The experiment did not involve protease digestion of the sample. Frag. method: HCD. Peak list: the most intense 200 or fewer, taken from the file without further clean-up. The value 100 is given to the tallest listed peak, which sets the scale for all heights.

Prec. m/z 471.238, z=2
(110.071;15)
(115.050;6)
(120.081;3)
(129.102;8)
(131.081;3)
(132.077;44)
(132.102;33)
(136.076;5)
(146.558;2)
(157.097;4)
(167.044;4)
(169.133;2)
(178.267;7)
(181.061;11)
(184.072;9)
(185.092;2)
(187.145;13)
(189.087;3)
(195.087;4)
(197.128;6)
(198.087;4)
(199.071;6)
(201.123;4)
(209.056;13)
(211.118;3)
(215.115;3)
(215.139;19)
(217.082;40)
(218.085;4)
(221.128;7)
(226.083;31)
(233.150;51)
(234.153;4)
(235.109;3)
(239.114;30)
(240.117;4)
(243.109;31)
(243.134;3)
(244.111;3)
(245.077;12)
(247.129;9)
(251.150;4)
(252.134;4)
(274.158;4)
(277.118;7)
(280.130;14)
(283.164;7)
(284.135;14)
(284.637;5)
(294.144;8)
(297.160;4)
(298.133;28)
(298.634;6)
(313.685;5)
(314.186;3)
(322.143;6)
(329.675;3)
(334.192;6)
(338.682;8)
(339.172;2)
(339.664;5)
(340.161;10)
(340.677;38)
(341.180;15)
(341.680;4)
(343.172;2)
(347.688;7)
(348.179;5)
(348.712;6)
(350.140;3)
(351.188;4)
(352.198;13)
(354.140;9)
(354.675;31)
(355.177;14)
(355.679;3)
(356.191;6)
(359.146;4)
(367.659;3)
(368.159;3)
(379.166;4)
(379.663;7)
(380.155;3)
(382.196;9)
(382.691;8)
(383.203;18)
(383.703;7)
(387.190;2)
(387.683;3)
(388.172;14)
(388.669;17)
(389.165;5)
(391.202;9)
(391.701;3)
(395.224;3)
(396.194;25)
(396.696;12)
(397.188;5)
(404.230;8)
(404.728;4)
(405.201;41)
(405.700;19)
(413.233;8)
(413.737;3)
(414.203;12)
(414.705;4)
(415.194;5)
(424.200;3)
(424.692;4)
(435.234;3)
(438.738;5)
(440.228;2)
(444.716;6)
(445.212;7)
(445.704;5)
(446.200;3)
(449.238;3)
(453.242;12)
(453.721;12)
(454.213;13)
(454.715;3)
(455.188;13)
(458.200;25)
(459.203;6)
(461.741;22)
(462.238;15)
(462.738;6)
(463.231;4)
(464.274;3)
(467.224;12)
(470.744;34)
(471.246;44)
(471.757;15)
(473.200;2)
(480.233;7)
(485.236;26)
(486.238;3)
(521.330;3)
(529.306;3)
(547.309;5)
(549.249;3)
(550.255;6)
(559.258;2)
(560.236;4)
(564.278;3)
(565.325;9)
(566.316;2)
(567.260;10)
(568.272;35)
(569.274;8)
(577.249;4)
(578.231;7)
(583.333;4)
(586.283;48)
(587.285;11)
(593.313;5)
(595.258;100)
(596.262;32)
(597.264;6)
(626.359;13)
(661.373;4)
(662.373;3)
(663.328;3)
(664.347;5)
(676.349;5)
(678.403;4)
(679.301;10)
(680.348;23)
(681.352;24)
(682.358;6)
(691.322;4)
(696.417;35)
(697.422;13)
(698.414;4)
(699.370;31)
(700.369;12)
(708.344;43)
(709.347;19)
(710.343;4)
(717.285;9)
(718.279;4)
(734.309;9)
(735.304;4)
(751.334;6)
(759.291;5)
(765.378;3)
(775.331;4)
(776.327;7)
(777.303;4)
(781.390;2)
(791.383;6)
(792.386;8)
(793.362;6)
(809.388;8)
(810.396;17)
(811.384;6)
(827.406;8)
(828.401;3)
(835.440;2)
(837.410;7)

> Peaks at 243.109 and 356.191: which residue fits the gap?
They sit 113.082 apart, and that matches leucine or isoleucine (L/I) (residue mass 113.084).

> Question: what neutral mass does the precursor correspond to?
The expression (m/z − 1.00728) × 2 evaluates to 940.461 Da.

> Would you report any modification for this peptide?
No.

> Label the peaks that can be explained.
132.102 y1, 247.129 y2, 348.179 y3, 485.236 y4, 586.283 y5, 699.370 y6, 243.109 b2, 356.191 b3, 467.224 y4-H2O, 568.272 y5-H2O, 681.352 y6-H2O, 810.396 y7-NH3, 226.083 b2-NH3, 339.664 b6-NH3 2+, 215.115 a2, 340.161 int(THT), 352.198 int(LTH), 354.140 int(HTD), 453.242 int(LTHT), 455.188 int(THTD), 110.071 imm(H), 244.111 b2 isotope, 486.238 y4 isotope, 569.274 y5-H2O isotope, 587.285 y5 isotope, 682.358 y6-H2O isotope, 700.369 y6 isotope

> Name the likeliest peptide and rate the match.
NQLTHTDL
Certainty: secure, 99%